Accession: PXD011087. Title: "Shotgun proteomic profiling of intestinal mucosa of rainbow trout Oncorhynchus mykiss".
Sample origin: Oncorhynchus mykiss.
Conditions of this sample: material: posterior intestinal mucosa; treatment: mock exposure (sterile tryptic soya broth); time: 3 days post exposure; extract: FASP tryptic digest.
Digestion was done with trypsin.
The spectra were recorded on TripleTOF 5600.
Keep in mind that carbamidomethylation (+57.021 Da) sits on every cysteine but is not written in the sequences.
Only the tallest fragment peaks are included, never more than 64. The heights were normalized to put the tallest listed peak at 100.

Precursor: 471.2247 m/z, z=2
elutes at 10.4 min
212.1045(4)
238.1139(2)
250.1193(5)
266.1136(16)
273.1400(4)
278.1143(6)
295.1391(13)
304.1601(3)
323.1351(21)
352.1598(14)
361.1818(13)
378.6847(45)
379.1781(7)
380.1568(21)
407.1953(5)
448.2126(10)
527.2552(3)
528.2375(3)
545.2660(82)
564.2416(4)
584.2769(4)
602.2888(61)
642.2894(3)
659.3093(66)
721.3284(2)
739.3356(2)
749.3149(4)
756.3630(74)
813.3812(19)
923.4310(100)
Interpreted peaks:
mz,ion
212.1045,int. GPG
266.1136,b3-NH3
273.1400,y5²⁺
304.1601,y2
323.1351,b4-NH3
361.1818,y3
378.6847,y8²⁺
380.1568,b5-NH3
407.1953,y9²⁺
448.2126,y4
527.2552,y5-H2O
528.2375,y5-NH3
545.2660,y5
564.2416,b7-NH3
584.2769,y6-H2O
602.2888,y6
642.2894,y7-NH3
659.3093,y7
739.3356,y8-NH3
749.3149,b9-H2O
756.3630,y8
813.3812,y9
Peptide candidates:
#1 QGPGGPSGER (confident, 99%)
Molecular formula: C37H60N14O15
Observed mass: 940.435 Da
Stretches of unproven order: E9-R10